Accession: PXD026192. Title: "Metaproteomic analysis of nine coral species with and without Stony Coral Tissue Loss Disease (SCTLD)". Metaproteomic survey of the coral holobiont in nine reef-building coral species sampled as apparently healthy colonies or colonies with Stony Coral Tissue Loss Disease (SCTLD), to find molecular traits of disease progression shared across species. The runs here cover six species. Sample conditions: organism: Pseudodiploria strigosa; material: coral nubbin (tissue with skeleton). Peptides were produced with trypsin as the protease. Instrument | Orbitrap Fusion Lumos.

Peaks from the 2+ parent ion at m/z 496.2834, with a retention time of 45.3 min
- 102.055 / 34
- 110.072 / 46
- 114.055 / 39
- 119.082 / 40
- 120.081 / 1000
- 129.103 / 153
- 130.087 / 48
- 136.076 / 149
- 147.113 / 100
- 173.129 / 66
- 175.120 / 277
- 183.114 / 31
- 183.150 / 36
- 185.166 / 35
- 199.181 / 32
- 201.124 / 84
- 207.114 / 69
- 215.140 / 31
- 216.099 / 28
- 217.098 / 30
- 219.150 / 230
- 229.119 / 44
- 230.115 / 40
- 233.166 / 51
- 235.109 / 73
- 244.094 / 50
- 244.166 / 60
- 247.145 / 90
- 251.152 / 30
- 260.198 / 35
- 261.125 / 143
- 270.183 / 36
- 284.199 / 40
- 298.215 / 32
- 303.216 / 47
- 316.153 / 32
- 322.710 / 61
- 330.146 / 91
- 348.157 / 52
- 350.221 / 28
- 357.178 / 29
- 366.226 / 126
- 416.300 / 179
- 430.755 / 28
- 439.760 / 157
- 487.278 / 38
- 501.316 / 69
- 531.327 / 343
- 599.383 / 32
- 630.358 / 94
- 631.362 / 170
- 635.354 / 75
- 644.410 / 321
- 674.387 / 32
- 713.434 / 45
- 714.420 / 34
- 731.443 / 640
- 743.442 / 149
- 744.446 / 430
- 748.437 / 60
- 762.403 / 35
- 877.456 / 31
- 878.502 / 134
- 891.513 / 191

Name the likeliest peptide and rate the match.
(ac)-AFSLDLKR
Assignment confidence: confident, 99%

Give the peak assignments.
- 114.055: b1
- 120.081: immonium F
- 173.129: internal SL-CO
- 175.120: y1
- 183.114: internal SL-H2O
- 201.124: internal SL
- 207.114: internal FS-CO
- 217.098: internal FS-H2O
- 229.119: internal LD
- 235.109: internal FS
- 261.125: b2
- 303.216: y2
- 316.153: internal SLD
- 322.710: y5²⁺
- 330.146: b3-H2O
- 348.157: b3
- 366.226: y6²⁺
- 416.300: y3
- 430.755: y7-H2O²⁺
- 439.760: y7²⁺
- 487.278: prec-H2O²⁺
- 531.327: y4
- 644.410: y5
- 713.434: y6-H2O
- 714.420: y6-NH3
- 731.443: y6

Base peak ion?
For m/z 120.081, the assignment is immonium F: the immonium ion of phenylalanine.

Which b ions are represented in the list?
b1, b2 and b3.

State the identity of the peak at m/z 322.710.
m/z 322.710 corresponds to y5²⁺, i.e. the last 5 residues (LDLKR), charge 2+.